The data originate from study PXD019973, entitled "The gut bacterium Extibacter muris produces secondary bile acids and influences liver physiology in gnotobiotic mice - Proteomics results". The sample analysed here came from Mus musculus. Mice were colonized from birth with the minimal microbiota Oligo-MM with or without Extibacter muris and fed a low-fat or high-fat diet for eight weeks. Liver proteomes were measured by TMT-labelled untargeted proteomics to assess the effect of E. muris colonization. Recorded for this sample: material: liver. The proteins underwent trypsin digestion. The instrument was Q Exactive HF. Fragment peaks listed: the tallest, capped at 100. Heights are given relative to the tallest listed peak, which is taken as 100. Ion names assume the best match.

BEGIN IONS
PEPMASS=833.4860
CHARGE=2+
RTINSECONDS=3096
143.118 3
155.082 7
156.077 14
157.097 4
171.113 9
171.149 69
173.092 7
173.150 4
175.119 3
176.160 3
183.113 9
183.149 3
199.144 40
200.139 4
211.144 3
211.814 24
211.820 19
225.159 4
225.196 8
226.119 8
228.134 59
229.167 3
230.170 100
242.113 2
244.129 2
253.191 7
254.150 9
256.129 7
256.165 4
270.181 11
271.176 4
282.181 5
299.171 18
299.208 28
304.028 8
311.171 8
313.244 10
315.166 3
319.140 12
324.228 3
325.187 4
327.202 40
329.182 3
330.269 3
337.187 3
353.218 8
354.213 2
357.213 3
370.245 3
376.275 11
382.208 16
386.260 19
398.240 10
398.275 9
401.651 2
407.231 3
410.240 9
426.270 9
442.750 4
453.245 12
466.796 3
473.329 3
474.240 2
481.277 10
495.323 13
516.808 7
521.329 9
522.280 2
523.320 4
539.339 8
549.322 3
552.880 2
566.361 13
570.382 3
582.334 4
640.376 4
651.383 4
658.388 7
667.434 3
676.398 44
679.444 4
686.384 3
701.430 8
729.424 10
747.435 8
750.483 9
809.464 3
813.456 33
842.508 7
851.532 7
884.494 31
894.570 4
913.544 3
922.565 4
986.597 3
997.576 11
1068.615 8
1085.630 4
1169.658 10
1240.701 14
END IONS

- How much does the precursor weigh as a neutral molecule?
  Evaluating 2 × (m/z − 1.00728) gives 1664.957 Da.

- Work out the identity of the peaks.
  y1+	156.077
y2+	319.140
y3+	676.398
y4+	813.456
y5+	884.494
y6+	997.576
y7+	1068.615
y8+	1169.658
y9+	1240.701
b2+	199.144
b3+	270.181
b4+	327.202
b5+	426.270
y3-H2O+	658.388
b8-H2O+	651.383
b13-NH3++	747.435
a2+	171.149
a4+	299.208
a5+	398.275
int(ATA-H2O)	226.119
int(VAG)	228.134
int(ATA)	244.129
int(ALA)	256.165
int(AGVA)	299.171
int(GVAT)	329.182
int(ATAL)	357.213
int(AHK[TMT6plex])	566.361
int(LAHK[TMT6plex])	679.444
int(AHK[TMT6plex]Y)	729.424
cleaved tag	230.170

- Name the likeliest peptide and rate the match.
  VVAGVATALAHK[TMT6plex]YH - very strong

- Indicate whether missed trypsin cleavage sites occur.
  1 left uncut: after K12.

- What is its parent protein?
  Hemoglobin subunit beta-2 (Hbb-b2, P02089), residues 134 to 147; the same sequence is also encoded elsewhere (other genes: 3).

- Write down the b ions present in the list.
  b2, b3, b4 and b5.